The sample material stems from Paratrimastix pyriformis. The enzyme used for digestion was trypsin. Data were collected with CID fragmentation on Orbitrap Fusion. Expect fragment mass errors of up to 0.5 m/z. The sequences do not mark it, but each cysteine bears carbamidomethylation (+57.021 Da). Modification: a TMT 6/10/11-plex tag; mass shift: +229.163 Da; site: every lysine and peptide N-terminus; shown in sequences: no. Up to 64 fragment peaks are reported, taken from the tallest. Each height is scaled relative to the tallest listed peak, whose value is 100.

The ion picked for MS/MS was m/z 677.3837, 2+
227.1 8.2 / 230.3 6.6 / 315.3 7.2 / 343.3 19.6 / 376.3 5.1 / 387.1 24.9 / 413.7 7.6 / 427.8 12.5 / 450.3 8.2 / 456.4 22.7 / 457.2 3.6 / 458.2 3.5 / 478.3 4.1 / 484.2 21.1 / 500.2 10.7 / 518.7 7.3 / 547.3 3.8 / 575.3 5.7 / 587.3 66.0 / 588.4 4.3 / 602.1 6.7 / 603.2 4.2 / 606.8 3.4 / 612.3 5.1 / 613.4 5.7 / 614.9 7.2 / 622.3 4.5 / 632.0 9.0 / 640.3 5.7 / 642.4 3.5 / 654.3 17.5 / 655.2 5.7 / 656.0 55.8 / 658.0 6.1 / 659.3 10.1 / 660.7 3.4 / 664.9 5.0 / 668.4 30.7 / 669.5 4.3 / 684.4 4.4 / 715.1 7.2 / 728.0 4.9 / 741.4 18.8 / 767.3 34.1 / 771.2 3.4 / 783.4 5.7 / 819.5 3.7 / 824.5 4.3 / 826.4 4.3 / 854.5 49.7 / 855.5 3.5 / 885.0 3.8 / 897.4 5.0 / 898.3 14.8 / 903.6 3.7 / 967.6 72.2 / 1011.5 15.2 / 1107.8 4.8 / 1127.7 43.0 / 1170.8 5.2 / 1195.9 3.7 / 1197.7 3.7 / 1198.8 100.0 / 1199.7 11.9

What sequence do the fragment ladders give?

A precursor at m/z 677.3837 with charge 2+ means a neutral mass of 1352.753 Da.

The y ions, taken from the C-terminus, build up from water plus a proton (19.018):
y2 227.1: +208.1 = possibly A + H (order not shown)
y3 387.1: +160.0 = C(+57.02)
y4 500.2: +113.1 = L/I
y5 613.4: +113.2 = L/I
y7 767.3: +153.9 = possibly G + P (order not shown)
y8 898.3: +131.0 = M
y9 1011.5: +113.2 = L/I
Delta (MH+ - last y): 342.3 = L/I with the terminal +229.16

From the N-terminus, the b series, with one proton (1.007) as its origin:
b1 343.3: +342.3 = L/I with the terminal +229.16
b2 456.4: +113.1 = L/I
b3 587.3: +130.9 = M
b4 684.4: +97.1 = P
b5 741.4: +57.0 = G
b6 854.5: +113.1 = L/I
b7 967.6: +113.1 = L/I
b8 1127.7: +160.1 = C(+57.02)
b9 1198.8: +71.1 = A
Going from the last b ion to the whole peptide (MH+ minus water): 136.9 = H

Peptide match LIMPGLICAH; calc. mass 1352.751 Da. Telling L from I takes more than these masses.

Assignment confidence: very strong
Labelled peaks:
227.1  y2+
315.3  a1+
343.3  b1+
387.1  y3+
456.4  b2+
457.2  b2+ 13C
500.2  y4+
587.3  b3+
588.4  b3+ 13C
613.4  y5+
668.4  parent-H2O++
684.4  b4+
741.4  b5+
767.3  y7+
854.5  b6+
855.5  b6+ 13C
898.3  y8+
967.6  b7+
1011.5  y9+
1127.7  b8+
1198.8  b9+
1199.7  b9+ 13C